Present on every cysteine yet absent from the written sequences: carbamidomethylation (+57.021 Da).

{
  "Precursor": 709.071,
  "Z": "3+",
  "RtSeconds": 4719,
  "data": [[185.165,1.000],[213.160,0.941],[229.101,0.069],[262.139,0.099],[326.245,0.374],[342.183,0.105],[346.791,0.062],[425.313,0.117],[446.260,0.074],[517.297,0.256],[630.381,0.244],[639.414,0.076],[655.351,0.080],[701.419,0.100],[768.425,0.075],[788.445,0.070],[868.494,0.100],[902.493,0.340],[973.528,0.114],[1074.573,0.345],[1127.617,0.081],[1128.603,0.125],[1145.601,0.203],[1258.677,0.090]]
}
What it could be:
1. LVIVVDPMLATANSAIAAIDK [secure]
Modified residues: none
Molecular formula: C95H165N23O29S
Calculated mass: 2124.1864 Da
Matched intensity: 92%
Bond coverage: 14 of 20
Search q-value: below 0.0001
Source protein: Uracil phosphoribosyltransferase (upp, Q576P9)
Location: 125-145
Protein's organism: Brucella abortus
Observed mass: 2124.191 Da
Order not fixed by the main ion series: L1-V2, V5-D6, P7-L9, A18-I19, D20-K21
Matched peaks: 262.139 = y2 | 446.260 = y4 | 517.297 = y5 | 630.381 = y6 | 701.419 = y7 | 788.445 = y8 | 902.493 = y9 | 973.528 = y10 | 1074.573 = y11 | 1145.601 = y12 | 213.160 = b2 | 326.245 = b3 | 425.313 = b4 | 639.414 = b6 | 1127.617 = y12-H2O | 1128.603 = y12-NH3 | 185.165 = a2 | 229.101 = internal PM | 342.183 = internal PML

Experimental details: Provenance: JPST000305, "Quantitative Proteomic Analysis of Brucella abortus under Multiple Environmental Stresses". Organism: Brucella abortus. Brucella abortus was exposed for 3 h to seven single stresses (serum, nutrient starvation, acid/heat/salt/osmotic, peroxide/nitric oxide, oxygen deficiency, iron limitation, polymyxin B) and a combined multi-stress, then compared with a control grown in tryptic soy broth. Label-free proteomics quantified the proteome changes, with two biological and two technical replicates per condition. Conditions of this sample: strain: 104-M; material: cells. Proteins were cut into peptides with trypsin. What were the spectra measured on? Q Exactive.